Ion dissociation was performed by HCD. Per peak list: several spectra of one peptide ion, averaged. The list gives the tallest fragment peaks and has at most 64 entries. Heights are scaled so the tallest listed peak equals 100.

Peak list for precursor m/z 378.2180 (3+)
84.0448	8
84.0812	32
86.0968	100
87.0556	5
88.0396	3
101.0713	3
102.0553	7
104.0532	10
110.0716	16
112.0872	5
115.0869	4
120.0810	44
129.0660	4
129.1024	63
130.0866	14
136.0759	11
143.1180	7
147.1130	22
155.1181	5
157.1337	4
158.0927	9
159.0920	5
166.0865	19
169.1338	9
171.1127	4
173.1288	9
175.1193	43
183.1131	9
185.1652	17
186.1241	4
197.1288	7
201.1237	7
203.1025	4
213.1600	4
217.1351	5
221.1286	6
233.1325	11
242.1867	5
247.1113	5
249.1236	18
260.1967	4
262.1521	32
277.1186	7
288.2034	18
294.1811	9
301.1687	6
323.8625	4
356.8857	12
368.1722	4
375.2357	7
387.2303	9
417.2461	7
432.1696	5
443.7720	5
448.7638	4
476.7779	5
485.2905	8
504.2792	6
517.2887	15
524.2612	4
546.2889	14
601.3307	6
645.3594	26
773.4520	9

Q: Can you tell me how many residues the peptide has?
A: The peptide has 9 residues.

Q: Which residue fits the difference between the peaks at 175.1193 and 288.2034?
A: Gap: 113.0841 | Match: leucine or isoleucine (L/I) | Residue mass: 113.0841

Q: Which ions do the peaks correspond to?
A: 175.1193 -> y1, 288.2034 -> y2, 417.2461 -> y3, 546.2889 -> y4, 645.3594 -> y5, 773.4520 -> y6, 387.2303 -> y6++, 443.7720 -> y7++, 517.2887 -> y8++, 247.1113 -> b2, 294.1811 -> b5++, 158.0927 -> y1-NH3, 485.2905 -> y8-CH4SO++, 183.1131 -> b2-CH4SO, 356.8857 -> parent-CH4SO+++, 84.0448 -> imm E-H2O, 84.0812 -> imm K-NH3, 86.0968 -> imm L/I, 102.0553 -> imm E, 104.0532 -> imm M, 112.0872 -> imm R-NH3

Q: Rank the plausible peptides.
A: VM(ox)LKVEELR [99%]

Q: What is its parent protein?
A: NADH-quinone oxidoreductase subunit C/D (nuoC, P33599), residues 463 to 471.

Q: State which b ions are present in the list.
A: b2 and b5.

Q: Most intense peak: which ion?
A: Assignment for m/z 86.0968: imm L/I, i.e. the immonium ion of leucine or isoleucine.